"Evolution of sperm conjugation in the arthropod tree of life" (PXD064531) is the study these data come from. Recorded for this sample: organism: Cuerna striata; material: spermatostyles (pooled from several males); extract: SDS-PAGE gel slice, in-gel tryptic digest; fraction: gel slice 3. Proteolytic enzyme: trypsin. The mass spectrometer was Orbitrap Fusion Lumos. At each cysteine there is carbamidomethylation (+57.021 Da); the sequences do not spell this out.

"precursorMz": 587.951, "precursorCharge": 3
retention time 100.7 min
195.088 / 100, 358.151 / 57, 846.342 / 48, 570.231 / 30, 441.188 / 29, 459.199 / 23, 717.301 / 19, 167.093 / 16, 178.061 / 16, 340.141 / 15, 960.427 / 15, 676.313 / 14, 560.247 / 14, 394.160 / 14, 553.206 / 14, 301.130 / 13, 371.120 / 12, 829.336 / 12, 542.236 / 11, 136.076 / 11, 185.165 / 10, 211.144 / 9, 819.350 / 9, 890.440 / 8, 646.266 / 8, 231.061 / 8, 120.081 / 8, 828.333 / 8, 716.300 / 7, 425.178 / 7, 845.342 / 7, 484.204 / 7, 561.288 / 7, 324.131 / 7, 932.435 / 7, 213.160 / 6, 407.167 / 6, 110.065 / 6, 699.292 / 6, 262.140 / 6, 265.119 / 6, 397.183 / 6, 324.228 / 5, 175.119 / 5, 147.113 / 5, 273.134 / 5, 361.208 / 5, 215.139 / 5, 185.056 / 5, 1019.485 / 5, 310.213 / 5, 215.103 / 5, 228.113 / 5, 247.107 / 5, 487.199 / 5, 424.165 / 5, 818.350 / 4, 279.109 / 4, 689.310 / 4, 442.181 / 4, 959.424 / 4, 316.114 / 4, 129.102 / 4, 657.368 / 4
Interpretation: DDASIIQETIDAEVDK (90%)
Modified residues: none
Molecular formula: C73H120N18O32
Calculated monoisotopic mass: 1760.8316 Da
Explained intensity: 11%
Cleavages seen: 8 of 15
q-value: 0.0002
Protein: MICOS complex subunit MIC60 (g.36590, A0A1B6F2J6)
Residues: 392-407
Stretches of unproven order: A3-Q7, T9-I10, A12-E13
Assigned peaks: [(129.102, "y1-H2O"), (147.113, "y1"), (231.061, "b2"), (262.140, "y2"), (361.208, "y3"), (371.120, "b4-H2O"), (484.204, "b5-H2O"), (561.288, "y5"), (676.313, "y6"), (890.440, "y8"), (1019.485, "y9")]